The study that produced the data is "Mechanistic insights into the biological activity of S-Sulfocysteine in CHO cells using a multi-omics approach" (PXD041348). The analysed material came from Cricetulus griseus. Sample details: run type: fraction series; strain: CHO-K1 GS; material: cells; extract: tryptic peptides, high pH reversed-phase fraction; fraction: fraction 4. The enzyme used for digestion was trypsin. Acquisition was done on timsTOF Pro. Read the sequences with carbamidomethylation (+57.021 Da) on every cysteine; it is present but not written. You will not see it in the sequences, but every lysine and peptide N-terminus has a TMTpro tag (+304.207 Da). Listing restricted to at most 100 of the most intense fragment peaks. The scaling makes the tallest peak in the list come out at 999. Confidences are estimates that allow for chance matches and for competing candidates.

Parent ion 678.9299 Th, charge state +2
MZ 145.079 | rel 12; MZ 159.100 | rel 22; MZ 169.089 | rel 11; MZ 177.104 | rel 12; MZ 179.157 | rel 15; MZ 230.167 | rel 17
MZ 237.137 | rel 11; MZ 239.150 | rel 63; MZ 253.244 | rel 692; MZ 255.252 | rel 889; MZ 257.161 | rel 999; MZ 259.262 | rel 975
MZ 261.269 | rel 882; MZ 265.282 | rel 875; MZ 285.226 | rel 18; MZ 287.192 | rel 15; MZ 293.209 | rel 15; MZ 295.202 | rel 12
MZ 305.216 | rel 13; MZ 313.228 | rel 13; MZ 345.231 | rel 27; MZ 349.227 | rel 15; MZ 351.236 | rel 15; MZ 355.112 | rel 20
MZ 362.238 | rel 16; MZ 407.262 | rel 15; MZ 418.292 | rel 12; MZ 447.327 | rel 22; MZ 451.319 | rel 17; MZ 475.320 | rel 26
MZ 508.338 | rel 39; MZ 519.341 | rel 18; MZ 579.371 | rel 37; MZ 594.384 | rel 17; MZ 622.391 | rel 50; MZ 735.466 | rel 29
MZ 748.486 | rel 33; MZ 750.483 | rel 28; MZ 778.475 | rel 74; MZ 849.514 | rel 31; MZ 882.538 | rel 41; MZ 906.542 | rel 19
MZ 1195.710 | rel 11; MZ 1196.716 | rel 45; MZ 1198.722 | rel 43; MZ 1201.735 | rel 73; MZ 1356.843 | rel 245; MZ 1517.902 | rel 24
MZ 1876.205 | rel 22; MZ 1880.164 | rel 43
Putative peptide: GLFGVAGK
Probability correct: 90%
Modifications: only the fixed ones; Precursor mass error: +2.2 ppm; Matched intensity: 11%; Species: Cricetulus griseus; Order not shown by the fragments: G4-V5
Peaks accounted for:
m/z 305.216: whole tag
m/z 362.238: b1
m/z 447.327: a2
m/z 451.319: y1
m/z 475.320: b2
m/z 508.338: y2
m/z 579.371: y3
m/z 594.384: a3
m/z 622.391: b3
m/z 735.466: y5
m/z 750.483: a5
m/z 778.475: b5
m/z 849.514: b6
m/z 882.538: y6
m/z 906.542: b7
m/z 1356.843: p